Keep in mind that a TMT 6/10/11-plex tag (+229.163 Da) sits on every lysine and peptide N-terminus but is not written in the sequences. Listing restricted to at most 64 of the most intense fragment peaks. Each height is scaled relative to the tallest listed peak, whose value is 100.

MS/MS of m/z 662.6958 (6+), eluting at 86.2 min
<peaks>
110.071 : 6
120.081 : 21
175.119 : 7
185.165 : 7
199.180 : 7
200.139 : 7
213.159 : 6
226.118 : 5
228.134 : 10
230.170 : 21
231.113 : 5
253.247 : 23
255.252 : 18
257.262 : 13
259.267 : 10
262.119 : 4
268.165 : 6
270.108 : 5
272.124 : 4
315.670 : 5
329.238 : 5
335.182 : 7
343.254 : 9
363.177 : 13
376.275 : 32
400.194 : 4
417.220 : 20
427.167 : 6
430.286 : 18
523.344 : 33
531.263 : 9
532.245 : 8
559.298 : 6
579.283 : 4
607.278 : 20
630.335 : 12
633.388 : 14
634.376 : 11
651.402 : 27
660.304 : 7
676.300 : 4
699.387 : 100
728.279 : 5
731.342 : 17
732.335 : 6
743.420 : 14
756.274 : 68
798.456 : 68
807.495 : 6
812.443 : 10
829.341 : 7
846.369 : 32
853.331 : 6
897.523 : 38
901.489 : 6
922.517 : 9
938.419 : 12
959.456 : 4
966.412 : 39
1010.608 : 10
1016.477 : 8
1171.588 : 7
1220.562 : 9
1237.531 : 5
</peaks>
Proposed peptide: LSPGDVVIIPAGHPVAISASSNLNLVGFGIN[Deamidated]AENNQR
Posterior probability: 0.80
Lower-ranked matches: LSPGDVVIIPAGHPVAISASSNLNLVGFGINAEN[Deamidated]NQR [0.05]
From protein: Cupin type-1 domain-containing protein (KIW84_065582, A0A9D5ACP5)
Marked peaks for the first candidate:
<peaks>
110.071 : 6 "immonium H"
120.081 : 21 "immonium F"
175.119 : 7 "y1"
185.165 : 7 "internal VI-CO"
199.180 : 7 "none"
200.139 : 7 "internal NL-CO"
213.159 : 6 "internal VI"
226.118 : 5 "internal PAG"
228.134 : 10 "internal NL"
230.170 : 21 "whole tag"
231.113 : 5 "none"
253.247 : 23 "none"
255.252 : 18 "none"
257.262 : 13 "none"
259.267 : 10 "none"
262.119 : 4 "internal GFG"
268.165 : 6 "internal PVA"
270.108 : 5 "internal PGD"
272.124 : 4 "internal GDV"
315.670 : 5 "none"
329.238 : 5 "none"
335.182 : 7 "none"
343.254 : 9 "b1"
363.177 : 13 "internal PAGH"
376.275 : 32 "none"
400.194 : 4 "y3-NH3"
417.220 : 20 "y3"
427.167 : 6 "none"
430.286 : 18 "b2"
523.344 : 33 "none"
531.263 : 9 "y4"
532.245 : 8 "none"
559.298 : 6 "internal PAGHPV"
579.283 : 4 "none"
607.278 : 20 "none"
630.335 : 12 "none"
633.388 : 14 "none"
634.376 : 11 "none"
651.402 : 27 "none"
660.304 : 7 "y5"
676.300 : 4 "none"
699.387 : 100 "b5"
728.279 : 5 "none"
731.342 : 17 "y6"
732.335 : 6 "none"
743.420 : 14 "none"
756.274 : 68 "none"
798.456 : 68 "b6"
807.495 : 6 "none"
812.443 : 10 "none"
829.341 : 7 "y7-NH3"
846.369 : 32 "y7"
853.331 : 6 "none"
897.523 : 38 "b7"
901.489 : 6 "none"
922.517 : 9 "none"
938.419 : 12 "none"
959.456 : 4 "y8"
966.412 : 39 "none"
1010.608 : 10 "b8"
1016.477 : 8 "y9"
1171.588 : 7 "none"
1220.562 : 9 "y11"
1237.531 : 5 "none"
</peaks>

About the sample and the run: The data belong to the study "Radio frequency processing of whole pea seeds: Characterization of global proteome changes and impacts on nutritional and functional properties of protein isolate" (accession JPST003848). Sample from Lathyrus oleraceus subsp. oleraceus. Experimental condition: material: seed protein isolate. Protein cleavage by trypsin. Instrument = Q Exactive.